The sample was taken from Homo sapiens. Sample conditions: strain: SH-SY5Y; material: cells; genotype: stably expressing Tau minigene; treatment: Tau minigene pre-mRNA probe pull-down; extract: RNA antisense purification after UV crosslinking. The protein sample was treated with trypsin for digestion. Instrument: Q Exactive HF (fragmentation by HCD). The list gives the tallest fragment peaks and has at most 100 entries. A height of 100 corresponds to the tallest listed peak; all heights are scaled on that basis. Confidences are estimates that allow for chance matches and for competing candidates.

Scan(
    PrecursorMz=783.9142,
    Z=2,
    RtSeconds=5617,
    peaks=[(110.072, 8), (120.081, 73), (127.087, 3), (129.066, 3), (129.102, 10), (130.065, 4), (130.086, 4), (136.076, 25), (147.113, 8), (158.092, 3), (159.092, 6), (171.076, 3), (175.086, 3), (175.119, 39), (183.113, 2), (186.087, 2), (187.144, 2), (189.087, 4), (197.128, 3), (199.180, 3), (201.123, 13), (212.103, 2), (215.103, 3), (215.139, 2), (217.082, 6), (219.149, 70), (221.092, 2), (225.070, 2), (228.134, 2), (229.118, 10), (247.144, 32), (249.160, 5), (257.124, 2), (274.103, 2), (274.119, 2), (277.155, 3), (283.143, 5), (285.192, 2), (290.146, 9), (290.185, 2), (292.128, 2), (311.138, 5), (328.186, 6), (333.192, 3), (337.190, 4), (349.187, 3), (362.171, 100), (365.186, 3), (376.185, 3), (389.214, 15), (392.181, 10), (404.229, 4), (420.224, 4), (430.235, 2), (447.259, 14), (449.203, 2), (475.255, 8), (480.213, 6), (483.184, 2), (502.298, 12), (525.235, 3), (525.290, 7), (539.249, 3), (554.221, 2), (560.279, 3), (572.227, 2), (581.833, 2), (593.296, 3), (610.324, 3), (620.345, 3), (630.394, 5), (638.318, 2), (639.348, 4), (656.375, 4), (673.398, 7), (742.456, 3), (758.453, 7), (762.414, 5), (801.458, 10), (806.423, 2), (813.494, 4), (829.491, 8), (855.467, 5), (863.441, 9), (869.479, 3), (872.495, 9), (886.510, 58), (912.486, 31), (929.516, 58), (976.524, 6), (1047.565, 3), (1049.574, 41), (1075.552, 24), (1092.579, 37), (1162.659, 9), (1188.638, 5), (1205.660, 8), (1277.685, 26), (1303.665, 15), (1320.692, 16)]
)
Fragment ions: 120.08 is imm. F; 129.07 is int(GA); 136.08 is imm. Y; 158.09 is y1-NH3; 175.12 is y1; 201.12 is int(DL-CO); 215.10 is int(VD); 219.15 is a2; 221.09 is int(YG); 229.12 is int(DL); 247.14 is b2; 249.16 is int(LY-CO); 257.12 is int(GAQ); 277.16 is int(LY); 285.19 is int(K(carb)I); 290.15 is y2; 292.13 is int(YGA); 328.19 is int(VDL); 362.17 is b3; 389.21 is y3; 392.18 is int(DLY); 447.26 is a4; 449.20 is int(DLYG); 475.26 is b4; 502.30 is y4; 610.32 is a5; 638.32 is b5; 639.35 is b11++; 656.38 is y5-NH3; 673.40 is y5; 801.46 is y6; 855.47 is y7-NH3; 872.50 is y7; 912.49 is y8-NH3; 929.52 is y8; 1075.55 is y9-NH3; 1092.58 is y9; 1188.64 is y10-NH3; 1205.66 is y10; 1277.69 is b11; 1303.67 is y11-NH3; 1320.69 is y11
Peptide: FVDLYGAQK(carb)IVDR
Certainty: 90%
Calculated mass: 1565.8202 Da; Error: -4.0 ppm; Cleavages seen: 11 of 12; Species: Homo sapiens; Precursor neutral mass: 1565.814 Da